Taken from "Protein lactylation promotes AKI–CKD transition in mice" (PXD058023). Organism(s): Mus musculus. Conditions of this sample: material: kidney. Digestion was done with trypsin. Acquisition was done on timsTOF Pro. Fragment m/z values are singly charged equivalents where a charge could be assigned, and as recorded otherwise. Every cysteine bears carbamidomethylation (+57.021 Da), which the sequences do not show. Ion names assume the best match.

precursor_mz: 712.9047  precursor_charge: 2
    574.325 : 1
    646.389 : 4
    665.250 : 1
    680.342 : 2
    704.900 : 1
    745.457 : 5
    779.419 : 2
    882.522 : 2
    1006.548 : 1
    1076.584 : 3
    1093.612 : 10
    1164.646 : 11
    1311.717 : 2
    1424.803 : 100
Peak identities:
y5	646.389
y6 +V	745.457
y7 +H	882.522
y9 +PN	1093.612
y10 +A	1164.646
y11 +F	1311.717
b7	779.419
y9-NH3	1076.584
precursor	1424.803
Putative peptide: IFAPNHVVAK[hydroxyisobutyryl]SR (very likely)
Mods: hydroxyisobutyrylation on K10
Formula: C65H105N19O17
Calculated mass: 1423.7936 Da
Error: +0.9 ppm
Matched intensity: 96%
Bonds covered: 6 of 11
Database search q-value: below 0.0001
Precursor neutral mass: 1423.795 Da